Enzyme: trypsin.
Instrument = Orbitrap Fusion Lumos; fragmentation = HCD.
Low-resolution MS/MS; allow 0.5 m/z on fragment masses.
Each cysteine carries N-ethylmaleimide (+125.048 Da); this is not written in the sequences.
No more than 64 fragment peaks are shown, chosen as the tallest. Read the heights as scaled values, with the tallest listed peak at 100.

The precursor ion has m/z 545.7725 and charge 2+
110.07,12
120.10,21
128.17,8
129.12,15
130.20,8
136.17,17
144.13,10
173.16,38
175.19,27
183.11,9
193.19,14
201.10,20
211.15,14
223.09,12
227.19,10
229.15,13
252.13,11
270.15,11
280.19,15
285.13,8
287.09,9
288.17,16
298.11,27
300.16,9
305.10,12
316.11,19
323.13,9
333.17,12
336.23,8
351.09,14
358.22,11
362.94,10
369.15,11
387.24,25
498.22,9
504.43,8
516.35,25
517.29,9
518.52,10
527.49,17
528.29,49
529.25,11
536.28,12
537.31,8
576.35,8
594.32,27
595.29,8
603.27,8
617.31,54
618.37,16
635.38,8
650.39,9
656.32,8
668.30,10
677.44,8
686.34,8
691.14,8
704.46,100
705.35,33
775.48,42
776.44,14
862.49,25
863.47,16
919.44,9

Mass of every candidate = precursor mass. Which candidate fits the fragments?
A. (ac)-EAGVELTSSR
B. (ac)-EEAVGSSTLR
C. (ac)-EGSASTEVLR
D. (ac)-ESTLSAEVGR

The answer is C.

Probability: 85%
Fragment assignments:
- 144.13: a_1
- 175.19: y_1
- 201.10: a_2
- 211.15: b_2-H2O
- 229.15: b_2
- 288.17: a_3 or y_2
- 298.11: b_3-H2O
- 316.11: b_3
- 369.15: b_4-H2O
- 387.24: b_4 or y_3
- 516.35: y_4
- 517.29: y_4 iso1
- 617.31: y_5
- 618.37: y_5 iso1
- 704.46: y_6
- 705.35: y_6 iso1
- 775.48: y_7
- 776.44: y_7 iso1
- 862.49: y_8
- 863.47: y_8 iso1
- 919.44: y_9